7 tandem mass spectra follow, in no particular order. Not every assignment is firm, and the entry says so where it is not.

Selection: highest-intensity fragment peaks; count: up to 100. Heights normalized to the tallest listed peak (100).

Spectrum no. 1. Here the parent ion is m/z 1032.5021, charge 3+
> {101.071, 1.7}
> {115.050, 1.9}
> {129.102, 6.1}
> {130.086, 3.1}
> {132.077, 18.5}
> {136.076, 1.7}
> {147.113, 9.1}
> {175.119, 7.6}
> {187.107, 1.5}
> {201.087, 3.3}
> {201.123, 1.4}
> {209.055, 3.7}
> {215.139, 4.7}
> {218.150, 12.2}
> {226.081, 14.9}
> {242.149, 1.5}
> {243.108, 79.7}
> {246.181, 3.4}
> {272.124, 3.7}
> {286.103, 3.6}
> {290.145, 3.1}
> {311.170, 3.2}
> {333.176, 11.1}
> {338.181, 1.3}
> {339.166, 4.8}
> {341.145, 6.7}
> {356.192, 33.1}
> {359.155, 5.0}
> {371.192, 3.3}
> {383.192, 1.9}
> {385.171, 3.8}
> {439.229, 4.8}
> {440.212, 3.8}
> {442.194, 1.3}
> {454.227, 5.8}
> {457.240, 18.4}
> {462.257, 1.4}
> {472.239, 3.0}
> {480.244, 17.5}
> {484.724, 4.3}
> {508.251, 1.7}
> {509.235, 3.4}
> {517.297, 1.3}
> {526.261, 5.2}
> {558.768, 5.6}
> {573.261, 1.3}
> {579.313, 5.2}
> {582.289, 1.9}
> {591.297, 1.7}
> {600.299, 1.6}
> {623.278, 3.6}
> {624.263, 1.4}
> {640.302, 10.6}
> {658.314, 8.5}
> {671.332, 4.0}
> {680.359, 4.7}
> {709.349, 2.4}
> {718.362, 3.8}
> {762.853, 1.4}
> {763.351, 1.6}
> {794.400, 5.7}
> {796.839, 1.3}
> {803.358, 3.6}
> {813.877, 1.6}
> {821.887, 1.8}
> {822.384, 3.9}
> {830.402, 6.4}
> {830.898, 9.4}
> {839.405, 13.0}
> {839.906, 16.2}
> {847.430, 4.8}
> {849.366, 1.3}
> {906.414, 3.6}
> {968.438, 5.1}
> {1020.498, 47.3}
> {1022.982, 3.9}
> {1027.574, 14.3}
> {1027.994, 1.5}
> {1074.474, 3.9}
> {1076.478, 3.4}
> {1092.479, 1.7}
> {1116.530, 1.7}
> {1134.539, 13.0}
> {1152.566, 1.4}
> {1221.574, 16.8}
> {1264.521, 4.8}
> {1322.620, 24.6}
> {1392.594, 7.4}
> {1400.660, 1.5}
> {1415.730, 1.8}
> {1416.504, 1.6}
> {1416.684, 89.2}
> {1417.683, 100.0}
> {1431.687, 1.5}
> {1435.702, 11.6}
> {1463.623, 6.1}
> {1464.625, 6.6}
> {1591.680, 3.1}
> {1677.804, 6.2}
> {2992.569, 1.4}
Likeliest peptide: FTDTERLIGDAAKNQVAMNPQ(deam)NTVFDAK, probability 80% or FTDTERLIGDAAKNQVAMNPQN(deam)TVFDAK, probability 5%
The doubt is over which residue is modified.
Assignments (top candidate): 1417.683 (y(13)-H2O), 1020.498 (y(9)), 480.244 (y(4)), 839.906 (y(15)++ isotope), 839.405 (y(15)++), 1134.539 (y(10)), 218.150 (y(2)), 333.176 (y(3)), 147.113 (y(1)), 341.145 (internal NPQ(deam)), 129.102 (y(1)-H2O), 794.400 (y(7)), 558.768 (y(10)-H2O++), 579.313 (y(5)), 680.359 (y(6)), 1022.982 (y(19)-H2O++), 906.414 (y(8)-NH3), 130.086 (y(1)-NH3), 709.349 (y(13)-H2O++), 1116.530 (y(10)-H2O), 101.071 (imm Q), 201.123 (y(2)-NH3), 442.194 (internal PQ(deam)NT)

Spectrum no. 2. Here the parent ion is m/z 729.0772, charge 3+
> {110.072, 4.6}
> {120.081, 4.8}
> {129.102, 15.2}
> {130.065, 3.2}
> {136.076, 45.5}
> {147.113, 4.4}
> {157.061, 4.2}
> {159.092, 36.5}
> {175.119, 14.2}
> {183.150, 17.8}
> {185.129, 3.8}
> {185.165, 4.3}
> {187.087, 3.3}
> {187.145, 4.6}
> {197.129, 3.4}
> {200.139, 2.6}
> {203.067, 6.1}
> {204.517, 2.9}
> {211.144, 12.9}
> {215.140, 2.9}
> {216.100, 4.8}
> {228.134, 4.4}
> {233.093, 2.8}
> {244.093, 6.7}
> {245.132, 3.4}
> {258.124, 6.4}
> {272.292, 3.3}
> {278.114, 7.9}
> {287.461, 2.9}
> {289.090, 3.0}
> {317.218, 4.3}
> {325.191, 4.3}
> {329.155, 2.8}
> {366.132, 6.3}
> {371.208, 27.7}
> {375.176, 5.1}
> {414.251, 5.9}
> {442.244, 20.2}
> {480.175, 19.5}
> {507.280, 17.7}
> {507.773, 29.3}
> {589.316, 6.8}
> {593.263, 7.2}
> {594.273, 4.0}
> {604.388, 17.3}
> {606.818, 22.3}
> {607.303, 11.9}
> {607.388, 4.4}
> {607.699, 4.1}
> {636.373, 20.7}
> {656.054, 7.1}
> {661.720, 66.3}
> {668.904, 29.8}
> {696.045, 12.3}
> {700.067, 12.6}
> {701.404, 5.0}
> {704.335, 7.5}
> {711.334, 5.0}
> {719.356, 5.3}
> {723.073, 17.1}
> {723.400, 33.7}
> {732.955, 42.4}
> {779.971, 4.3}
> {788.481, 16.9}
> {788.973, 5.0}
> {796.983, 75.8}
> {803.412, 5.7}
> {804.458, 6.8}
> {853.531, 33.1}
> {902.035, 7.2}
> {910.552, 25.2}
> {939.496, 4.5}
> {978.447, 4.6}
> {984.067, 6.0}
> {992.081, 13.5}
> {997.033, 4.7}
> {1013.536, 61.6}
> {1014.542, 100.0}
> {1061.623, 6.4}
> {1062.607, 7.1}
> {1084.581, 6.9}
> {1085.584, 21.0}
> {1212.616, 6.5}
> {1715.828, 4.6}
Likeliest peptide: SDYNIQKESTLHLVLRLR, probability 90%
Formula: C96H161N29O29
Monoisotopic mass: 2184.2015 Da
Error: +3.8 ppm
Assignments: 796.983 (y(13)++), 661.720 (y(16)+++), 136.076 (imm Y), 732.955 (y(12)++), 723.400 (precursor-NH3+++), 853.531 (y(14)++), 668.904 (y(11)++), 910.552 (y(15)++), 480.175 (b(4)), 604.388 (y(10)++), 723.073 (precursor-H2O+++), 788.481 (y(13)-NH3++), 175.119 (y(1)), 992.081 (y(16)++), 700.067 (y(17)+++), 902.035 (y(15)-NH3++), 593.263 (b(5)), 366.132 (b(3)), 203.067 (b(2)), 997.033 (b(17)-H2O++), 110.072 (imm H), 978.447 (b(8))

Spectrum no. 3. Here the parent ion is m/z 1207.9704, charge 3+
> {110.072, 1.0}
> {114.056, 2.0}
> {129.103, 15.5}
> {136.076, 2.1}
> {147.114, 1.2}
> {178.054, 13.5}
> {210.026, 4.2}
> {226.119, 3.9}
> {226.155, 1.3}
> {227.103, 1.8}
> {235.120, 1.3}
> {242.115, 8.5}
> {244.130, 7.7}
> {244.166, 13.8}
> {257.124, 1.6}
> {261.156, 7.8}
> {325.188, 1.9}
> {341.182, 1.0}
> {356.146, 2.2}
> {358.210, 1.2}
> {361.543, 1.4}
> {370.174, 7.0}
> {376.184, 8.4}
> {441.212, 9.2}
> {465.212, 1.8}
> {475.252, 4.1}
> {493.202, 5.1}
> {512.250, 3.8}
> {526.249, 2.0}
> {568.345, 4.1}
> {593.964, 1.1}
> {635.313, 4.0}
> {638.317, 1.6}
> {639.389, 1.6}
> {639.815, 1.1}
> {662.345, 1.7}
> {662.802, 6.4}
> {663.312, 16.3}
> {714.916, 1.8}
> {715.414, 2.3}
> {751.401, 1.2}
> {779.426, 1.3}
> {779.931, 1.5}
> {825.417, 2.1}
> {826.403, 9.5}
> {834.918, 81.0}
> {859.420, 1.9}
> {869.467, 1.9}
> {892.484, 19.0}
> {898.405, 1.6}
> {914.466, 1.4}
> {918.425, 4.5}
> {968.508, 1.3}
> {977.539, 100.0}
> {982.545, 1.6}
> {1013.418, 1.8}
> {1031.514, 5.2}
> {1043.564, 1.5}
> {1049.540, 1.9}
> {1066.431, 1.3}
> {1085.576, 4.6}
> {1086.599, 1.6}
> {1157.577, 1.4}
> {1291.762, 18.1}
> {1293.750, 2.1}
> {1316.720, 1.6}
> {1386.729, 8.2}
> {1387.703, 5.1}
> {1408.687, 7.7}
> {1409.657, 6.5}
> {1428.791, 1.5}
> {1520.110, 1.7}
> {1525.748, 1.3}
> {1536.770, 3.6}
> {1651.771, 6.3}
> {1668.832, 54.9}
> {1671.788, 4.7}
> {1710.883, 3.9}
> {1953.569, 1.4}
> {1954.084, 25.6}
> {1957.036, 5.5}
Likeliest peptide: (carb)-KIWHHTFYNELRVAPEEHPVLLTEAPLNPK, probability 75% or K(carb)IWHHTFYNELRVAPEEHPVLLTEAPLNPK, probability 15%
The doubt is over which residue is modified.
Assignments (top candidate): 977.539 (y(18)++), 834.918 (b(12)++), 1668.832 (b(12)), 1954.084 (y(18)), 892.484 (y(16)++), 1291.762 (y(12)), 129.103 (y(1)-H2O), 244.166 (y(2)), 826.403 (b(12)-NH3++), 493.202 (internal PEEH), 568.345 (y(5)), 715.414 (y(13)++ isotope), 356.146 (internal PEE), 136.076 (imm Y), 869.467 (y(8)), 325.188 (internal PLN), 714.916 (y(13)++), 227.103 (internal PE), 982.545 (y(9)), 639.389 (y(6)), 779.931 (y(14)++ isotope), 1157.577 (b(18)-NH3++), 968.508 (b(15)++), 779.426 (y(14)++), 235.120 (internal HP), 226.155 (y(2)-H2O), 751.401 (y(7)-NH3), 147.114 (y(1)), 358.210 (y(3)), 341.182 (y(3)-NH3), 110.072 (imm H)

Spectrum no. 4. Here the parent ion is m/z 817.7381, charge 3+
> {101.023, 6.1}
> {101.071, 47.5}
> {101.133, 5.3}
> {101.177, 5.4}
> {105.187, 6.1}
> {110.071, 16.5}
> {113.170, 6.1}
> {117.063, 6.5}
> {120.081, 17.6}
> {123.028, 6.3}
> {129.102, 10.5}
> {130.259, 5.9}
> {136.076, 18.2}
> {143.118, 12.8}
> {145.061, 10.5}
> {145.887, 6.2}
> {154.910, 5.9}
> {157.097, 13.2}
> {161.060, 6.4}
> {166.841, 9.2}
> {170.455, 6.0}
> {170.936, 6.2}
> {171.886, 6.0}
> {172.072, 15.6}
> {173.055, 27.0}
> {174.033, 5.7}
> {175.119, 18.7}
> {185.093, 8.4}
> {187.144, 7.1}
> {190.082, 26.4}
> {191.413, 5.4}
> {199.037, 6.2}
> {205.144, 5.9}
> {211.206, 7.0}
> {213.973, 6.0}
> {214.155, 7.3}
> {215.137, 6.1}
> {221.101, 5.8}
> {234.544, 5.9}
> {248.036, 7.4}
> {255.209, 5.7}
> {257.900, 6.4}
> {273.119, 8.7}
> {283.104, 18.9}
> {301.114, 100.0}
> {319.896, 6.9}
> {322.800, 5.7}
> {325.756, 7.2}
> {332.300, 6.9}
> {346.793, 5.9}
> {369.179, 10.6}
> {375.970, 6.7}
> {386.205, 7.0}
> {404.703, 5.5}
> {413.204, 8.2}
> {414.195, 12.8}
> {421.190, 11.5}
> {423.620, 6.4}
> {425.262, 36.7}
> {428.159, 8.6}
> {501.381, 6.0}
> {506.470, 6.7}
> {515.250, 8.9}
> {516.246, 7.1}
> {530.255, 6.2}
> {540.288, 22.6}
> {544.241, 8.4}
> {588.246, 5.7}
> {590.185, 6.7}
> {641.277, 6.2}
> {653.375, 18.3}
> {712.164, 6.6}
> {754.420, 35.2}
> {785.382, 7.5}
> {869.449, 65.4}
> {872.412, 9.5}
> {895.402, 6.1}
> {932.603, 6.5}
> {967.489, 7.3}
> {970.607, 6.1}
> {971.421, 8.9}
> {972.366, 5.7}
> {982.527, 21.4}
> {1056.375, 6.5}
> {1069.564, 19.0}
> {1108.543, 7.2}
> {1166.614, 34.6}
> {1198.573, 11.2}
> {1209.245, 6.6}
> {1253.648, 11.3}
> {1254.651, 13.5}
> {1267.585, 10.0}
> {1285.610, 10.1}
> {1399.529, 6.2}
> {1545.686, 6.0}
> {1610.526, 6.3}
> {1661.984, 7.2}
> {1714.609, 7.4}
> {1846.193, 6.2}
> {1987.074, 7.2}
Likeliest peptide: DGQIFC(cam)LHGGLSPSIDTLDHIR, probability 99%
Formula: C106H167N31O34S
Monoisotopic mass: 2450.2012 Da
Error: -3.6 ppm
Assignments: 301.114 (b(3)), 869.449 (y(7)), 101.071 (imm Q), 425.262 (y(3)), 754.420 (y(6)), 1166.614 (y(10)), 173.055 (b(2)), 540.288 (y(4)), 982.527 (y(8)), 1069.564 (y(9)), 283.104 (b(3)-H2O), 175.119 (y(1)), 653.375 (y(5)), 120.081 (imm F), 110.071 (imm H), 1254.651 (y(11) isotope), 157.097 (internal SP-CO), 414.195 (b(4)), 421.190 (internal IFC(cam)), 1253.648 (y(11)), 1198.573 (b(11)), 145.061 (a(2)), 1285.610 (b(12)), 1267.585 (b(12)-H2O), 273.119 (a(3)), 185.093 (internal SP), 544.241 (b(5)-NH3), 413.204 (internal PSID), 187.144 (internal TL-CO), 386.205 (a(4)), 215.137 (internal TL)

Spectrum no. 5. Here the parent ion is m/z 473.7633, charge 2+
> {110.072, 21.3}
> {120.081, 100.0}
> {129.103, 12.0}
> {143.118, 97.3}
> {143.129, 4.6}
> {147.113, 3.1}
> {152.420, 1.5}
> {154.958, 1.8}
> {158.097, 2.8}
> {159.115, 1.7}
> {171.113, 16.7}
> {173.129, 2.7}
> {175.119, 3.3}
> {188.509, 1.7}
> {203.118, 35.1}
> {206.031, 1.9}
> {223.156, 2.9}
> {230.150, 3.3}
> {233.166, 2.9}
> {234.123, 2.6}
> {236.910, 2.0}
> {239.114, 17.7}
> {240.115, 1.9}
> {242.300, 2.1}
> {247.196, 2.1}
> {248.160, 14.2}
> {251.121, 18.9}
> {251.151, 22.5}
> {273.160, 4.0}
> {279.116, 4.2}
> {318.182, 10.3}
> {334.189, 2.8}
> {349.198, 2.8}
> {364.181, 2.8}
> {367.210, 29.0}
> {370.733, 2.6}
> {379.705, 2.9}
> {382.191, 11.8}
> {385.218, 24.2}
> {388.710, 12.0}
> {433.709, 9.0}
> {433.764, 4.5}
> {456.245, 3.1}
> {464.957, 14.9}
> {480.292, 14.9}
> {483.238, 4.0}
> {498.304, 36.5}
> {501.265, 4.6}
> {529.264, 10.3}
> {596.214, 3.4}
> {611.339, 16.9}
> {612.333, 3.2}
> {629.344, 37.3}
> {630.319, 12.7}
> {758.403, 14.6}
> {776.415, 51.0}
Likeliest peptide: GLFMLHTK, probability 99%
Formula: C44H71N11O10S
Monoisotopic mass: 945.5106 Da
Error: +1.5 ppm
Assignments: 120.081 (imm F), 143.118 (a(2)), 776.415 (y(6)), 629.344 (y(5)), 498.304 (y(4)), 367.210 (y(3)-H2O), 385.218 (y(3)), 251.151 (internal LH), 110.072 (imm H), 251.121 (internal FM-CO), 239.114 (internal HT), 611.339 (y(5)-H2O), 171.113 (b(2)), 480.292 (y(4)-H2O), 758.403 (y(6)-H2O), 248.160 (y(2)), 388.710 (y(6)++), 129.103 (y(1)-H2O), 382.191 (internal MLH), 318.182 (b(3)), 279.116 (internal FM), 483.238 (internal MLHT), 230.150 (y(2)-H2O), 147.113 (y(1)), 223.156 (internal LH-CO), 379.705 (y(6)-H2O++), 240.115 (internal HT isotope)

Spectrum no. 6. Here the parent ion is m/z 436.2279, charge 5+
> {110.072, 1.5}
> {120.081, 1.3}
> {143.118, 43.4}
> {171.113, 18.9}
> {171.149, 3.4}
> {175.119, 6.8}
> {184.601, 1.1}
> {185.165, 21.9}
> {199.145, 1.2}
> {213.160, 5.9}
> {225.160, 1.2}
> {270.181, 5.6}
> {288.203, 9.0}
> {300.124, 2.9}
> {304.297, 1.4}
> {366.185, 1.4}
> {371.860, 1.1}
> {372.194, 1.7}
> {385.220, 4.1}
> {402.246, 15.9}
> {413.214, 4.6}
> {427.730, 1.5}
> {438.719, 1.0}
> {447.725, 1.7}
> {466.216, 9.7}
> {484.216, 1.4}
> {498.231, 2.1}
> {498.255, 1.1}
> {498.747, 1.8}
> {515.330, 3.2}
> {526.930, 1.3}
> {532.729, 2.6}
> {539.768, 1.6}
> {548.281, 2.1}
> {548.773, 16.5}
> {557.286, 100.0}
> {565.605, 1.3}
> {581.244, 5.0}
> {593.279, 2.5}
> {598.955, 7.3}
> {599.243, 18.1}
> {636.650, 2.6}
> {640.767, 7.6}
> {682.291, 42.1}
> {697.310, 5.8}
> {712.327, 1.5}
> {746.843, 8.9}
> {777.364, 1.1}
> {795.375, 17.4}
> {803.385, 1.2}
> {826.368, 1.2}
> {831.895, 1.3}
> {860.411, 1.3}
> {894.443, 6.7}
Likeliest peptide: AVVITDGRHDPRDDDLNLR, probability 99%
Formula: C90H149N31O32
Monoisotopic mass: 2176.0985 Da
Error: +2.1 ppm
Assignments: 557.286 (y(9)++), 143.118 (a(2)), 185.165 (internal VI-CO), 171.113 (b(2)), 599.243 (internal PRDDD), 548.773 (y(9)-NH3++), 402.246 (y(3)), 466.216 (internal DGRH), 288.203 (y(2)), 598.955 (y(15)+++), 175.119 (y(1)), 213.160 (internal VI), 270.181 (b(3)), 385.220 (y(3)-NH3), 171.149 (internal VV-CO), 515.330 (y(4)), 636.650 (y(16)+++), 548.281 (y(9)-H2O++), 712.327 (internal PRDDDL), 110.072 (imm H), 484.216 (internal DPRD), 526.930 (y(13)+++), 860.411 (y(7)), 831.895 (b(15)++), 199.145 (internal VV), 371.860 (y(9)+++)

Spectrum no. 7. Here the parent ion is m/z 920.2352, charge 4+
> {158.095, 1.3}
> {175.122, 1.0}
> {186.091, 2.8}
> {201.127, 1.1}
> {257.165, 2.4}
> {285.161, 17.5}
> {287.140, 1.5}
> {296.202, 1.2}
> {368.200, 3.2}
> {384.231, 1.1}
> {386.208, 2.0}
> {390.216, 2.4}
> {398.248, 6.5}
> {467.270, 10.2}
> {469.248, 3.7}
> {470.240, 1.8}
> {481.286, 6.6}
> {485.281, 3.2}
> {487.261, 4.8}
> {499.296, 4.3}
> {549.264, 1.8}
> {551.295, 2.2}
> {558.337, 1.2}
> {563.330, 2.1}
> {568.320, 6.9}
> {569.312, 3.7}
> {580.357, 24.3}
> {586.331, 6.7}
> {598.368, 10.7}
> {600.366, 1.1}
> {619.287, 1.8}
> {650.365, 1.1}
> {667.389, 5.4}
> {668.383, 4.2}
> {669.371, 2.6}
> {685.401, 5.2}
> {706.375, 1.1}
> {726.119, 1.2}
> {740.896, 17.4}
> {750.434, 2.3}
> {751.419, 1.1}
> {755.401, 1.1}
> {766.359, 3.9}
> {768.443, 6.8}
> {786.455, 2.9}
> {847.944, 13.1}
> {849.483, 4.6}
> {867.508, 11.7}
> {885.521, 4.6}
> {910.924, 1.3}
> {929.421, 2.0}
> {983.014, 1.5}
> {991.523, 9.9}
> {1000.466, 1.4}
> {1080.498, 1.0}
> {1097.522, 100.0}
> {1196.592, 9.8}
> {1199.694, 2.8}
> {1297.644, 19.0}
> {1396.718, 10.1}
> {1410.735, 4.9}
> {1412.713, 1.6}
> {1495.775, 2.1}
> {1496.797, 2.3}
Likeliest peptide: (ac)-VLTKMKEIAEAYLGGKVHSAVITVPAYFNDSQR, probability 90%
Formula: C166H265N43O49S
Monoisotopic mass: 3676.9287 Da
Error: -4.6 ppm
Assignments: 1097.522 (y(9)), 1297.644 (y(11)), 1196.592 (y(10)), 1410.735 (y(12)), 766.359 (y(6)), 390.216 (y(3)), 929.421 (y(7)), 549.264 (y(9)++), 619.287 (y(5)), 1000.466 (y(8)), 158.095 (y(1)-NH3), 755.401 (y(13)++), 1080.498 (y(9)-NH3), 175.122 (y(1))

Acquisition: The sample comes from Homo sapiens. MS/MS fragmentation: HCD.